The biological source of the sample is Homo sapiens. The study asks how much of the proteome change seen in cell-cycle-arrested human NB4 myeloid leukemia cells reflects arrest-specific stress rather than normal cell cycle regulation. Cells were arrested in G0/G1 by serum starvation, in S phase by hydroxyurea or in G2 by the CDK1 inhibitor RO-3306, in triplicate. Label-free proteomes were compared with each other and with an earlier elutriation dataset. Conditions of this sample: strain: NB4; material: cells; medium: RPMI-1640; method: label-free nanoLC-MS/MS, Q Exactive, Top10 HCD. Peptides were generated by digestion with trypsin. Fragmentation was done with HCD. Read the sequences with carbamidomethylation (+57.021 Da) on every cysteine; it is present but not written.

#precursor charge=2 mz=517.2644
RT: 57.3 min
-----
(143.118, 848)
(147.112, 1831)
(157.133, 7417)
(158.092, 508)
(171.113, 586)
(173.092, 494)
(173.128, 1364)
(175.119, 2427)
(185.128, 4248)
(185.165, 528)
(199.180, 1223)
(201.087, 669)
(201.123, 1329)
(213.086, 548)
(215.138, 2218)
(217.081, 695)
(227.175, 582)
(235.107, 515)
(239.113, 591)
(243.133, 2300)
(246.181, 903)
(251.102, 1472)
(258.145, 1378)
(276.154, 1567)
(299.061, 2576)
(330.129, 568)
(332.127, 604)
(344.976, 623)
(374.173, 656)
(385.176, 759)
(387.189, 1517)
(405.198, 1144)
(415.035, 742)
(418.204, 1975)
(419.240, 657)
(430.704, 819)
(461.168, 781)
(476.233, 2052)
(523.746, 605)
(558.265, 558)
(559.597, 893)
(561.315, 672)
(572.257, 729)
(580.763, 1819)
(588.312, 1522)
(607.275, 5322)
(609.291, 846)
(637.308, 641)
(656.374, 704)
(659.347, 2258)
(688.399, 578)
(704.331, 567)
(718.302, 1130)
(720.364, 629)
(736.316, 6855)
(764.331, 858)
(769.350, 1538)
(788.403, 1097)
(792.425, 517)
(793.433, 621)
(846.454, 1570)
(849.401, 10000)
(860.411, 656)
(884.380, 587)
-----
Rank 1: ALLEMAEEK (moderate) or ALLQ[+0.9840]MAEEK (very weak)
The fragments do not clearly separate these candidates.
Measured neutral mass: 1032.514 Da
Assignments (best match):
147.112: y1
276.154: y2
405.198: y3
476.233: y4
607.275: y5
736.316: y6
849.401: y7
185.128: b2
258.145: y2-18
387.189: y3-18
718.302: y6-18
157.133: a2
173.092: internal AE-28
199.180: internal LL-28
201.087: internal AE
215.138: internal LE-28
227.175: internal LL
243.133: internal LE
330.129: internal AEE
332.127: internal EMA
374.173: internal LEM
461.168: internal EMAE